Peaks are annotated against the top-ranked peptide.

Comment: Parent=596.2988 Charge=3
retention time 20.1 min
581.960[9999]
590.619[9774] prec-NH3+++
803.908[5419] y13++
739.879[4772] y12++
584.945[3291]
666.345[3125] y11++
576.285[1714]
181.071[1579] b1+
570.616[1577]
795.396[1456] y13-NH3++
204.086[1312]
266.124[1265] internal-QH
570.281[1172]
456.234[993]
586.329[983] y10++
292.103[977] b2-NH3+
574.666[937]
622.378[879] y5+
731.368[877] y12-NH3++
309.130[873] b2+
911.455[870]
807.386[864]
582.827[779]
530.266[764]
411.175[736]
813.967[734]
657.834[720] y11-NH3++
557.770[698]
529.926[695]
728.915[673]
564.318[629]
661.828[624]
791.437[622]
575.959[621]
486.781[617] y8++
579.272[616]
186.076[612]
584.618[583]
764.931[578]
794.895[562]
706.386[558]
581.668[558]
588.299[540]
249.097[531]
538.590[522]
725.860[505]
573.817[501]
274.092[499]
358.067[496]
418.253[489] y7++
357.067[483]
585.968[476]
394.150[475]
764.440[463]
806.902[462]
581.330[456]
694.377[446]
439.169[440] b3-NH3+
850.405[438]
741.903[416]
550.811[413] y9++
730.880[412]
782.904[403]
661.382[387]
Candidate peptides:
1. [+43.0058]-HQFC[+57.0215]AQHGRPPRPR (0.99)
Monoisotopic mass: 1785.8706 Da
Error: +2.2 ppm
Cleavages seen: 8 of 13
Stretches of unproven order: G8-R9, P10-R14

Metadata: Sample species: Homo sapiens. Experimental condition: strain: BT-474; material: cultured breast cancer cells; extract: full proteome, hydrophilic strong anion exchange fractionation; fraction: 6. These are HCD spectra.